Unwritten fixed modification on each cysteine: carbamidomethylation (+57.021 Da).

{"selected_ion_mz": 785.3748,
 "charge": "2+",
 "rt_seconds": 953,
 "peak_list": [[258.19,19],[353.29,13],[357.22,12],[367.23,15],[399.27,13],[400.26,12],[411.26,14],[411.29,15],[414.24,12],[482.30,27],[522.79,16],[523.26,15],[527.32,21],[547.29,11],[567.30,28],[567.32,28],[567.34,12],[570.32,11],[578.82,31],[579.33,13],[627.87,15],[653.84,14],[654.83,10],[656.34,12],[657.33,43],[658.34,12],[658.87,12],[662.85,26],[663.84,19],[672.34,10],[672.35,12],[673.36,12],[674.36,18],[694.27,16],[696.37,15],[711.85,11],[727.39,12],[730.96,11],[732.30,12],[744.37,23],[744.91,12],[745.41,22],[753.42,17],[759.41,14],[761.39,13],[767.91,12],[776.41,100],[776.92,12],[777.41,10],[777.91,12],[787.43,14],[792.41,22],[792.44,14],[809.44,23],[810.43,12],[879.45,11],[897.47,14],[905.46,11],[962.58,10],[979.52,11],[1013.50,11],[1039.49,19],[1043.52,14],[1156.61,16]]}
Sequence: QVEGLM[Oxidation]SLEQYEK
P(correct): 99%
Modified residues: oxidation on M6; Elemental formula: C67H108N16O25S; Calculated mass: 1568.7392 Da; Share of listed intensity explained: 42%; Bonds covered: 7 of 12; From protein: Glycine cleavage system H protein, mitochondrial (GCV3, P39726); Protein positions: 152-164; Precursor neutral mass: 1568.735 Da; Cleavage: one end was not made by the enzyme; Order not fixed by the main ion series: Q1-E3, Q10-K13
Ions assigned: [(258.19, "y(2)-H2O"), (357.22, "b(3)"), (414.24, "b(4)"), (527.32, "b(5)"), (567.30, "y(4)"), (578.82, "y(9)++"), (656.34, "b(6)-H2O"), (657.33, "b(6)-NH3"), (658.34, "b(6)-NH3 isotope"), (674.36, "b(6)"), (696.37, "y(5)"), (744.37, "b(7)-NH3"), (761.39, "b(7)"), (776.41, "p-H2O++"), (792.41, "y(6)-NH3"), (809.44, "y(6)"), (810.43, "y(6) isotope"), (879.45, "y(7)-NH3"), (1043.52, "y(8)"), (1156.61, "y(9)")]

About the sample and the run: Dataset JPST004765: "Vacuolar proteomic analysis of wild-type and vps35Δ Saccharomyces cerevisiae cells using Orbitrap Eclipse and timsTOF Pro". Sample species: Saccharomyces cerevisiae. Label-free proteomics of vacuoles isolated from wild-type and vps35Δ (retromer-deficient) Saccharomyces cerevisiae BY4741 cells harvested at stationary phase. The aim is to identify retromer cargoes that accumulate on vacuoles when retromer fails and that promote vacuolar membrane curvature linked to lipid droplet degradation. Vacuoles isolated from stationary-phase yeast cells; label-free LC-MS/MS acquired on Orbitrap Eclipse and timsTOF Pro for cross-validation. Sample conditions: strain: BY4741; material: isolated vacuoles; genotype: wild type; time: stationary phase. Proteolysis: trypsin. Fragment m/z values are accurate only to about 0.5.